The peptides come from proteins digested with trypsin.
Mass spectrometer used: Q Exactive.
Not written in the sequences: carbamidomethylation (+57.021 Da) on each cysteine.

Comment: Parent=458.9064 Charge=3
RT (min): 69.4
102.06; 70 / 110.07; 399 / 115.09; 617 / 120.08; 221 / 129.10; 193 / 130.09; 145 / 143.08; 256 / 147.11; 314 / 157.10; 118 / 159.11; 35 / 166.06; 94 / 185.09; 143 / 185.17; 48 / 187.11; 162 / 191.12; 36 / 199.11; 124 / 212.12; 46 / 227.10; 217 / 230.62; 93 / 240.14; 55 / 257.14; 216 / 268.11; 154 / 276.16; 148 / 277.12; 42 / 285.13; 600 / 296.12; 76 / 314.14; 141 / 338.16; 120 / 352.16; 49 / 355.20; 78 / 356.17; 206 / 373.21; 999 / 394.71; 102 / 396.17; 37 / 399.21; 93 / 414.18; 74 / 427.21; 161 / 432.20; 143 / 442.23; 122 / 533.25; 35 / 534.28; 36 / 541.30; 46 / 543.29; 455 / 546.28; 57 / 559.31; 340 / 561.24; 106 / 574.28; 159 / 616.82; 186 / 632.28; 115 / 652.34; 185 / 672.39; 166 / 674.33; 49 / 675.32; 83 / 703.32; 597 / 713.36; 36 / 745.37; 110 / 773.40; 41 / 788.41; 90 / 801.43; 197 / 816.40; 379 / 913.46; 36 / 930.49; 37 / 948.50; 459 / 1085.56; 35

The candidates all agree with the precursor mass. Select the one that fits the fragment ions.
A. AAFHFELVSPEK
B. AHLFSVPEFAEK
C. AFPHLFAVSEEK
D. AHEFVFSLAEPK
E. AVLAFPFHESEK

A, that is, AAFHFELVSPEK. Series b and y, matched ions: 19 for A, 3 for B, 4 for C, 4 for D and 3 for E.

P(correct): 99%
Assigned peaks: y1 (147.11), y2 (276.16), y3 (373.21), y3(2+) (187.11), y4(2+) (230.62), y5 (559.31), y6 (672.39), y7 (801.43), y8 (948.50), y9 (1085.56), y9(2+) (543.29), y10(2+) (616.82), y11(2+) (652.34), b2 (143.08), b4 (427.21), b5 (574.28), b6 (703.32), b6(2+) (352.16), b7 (816.40), y1-H2O (129.10), y1-NH3 (130.09), y3-H2O (355.20), y4-H2O (442.23), y5-H2O (541.30), y8-H2O (930.49), y9-H2O(2+) (534.28), a2 (115.09), a4 (399.21), a5 (546.28), a6 (675.32), a7 (788.41), internal SP-CO (157.10), internal SP (185.09), internal PE-CO (199.11), internal PE (227.10), internal FH-CO (257.14), internal FE (277.12), internal FH (285.13), internal SPE-H2O (296.12), internal SPE (314.14), internal AFH (356.17), internal HFE-H2O (396.17), internal HFE (414.18), internal FHF (432.20), internal FHFE (561.24), immonium E (102.06), immonium H (110.07), immonium F (120.08)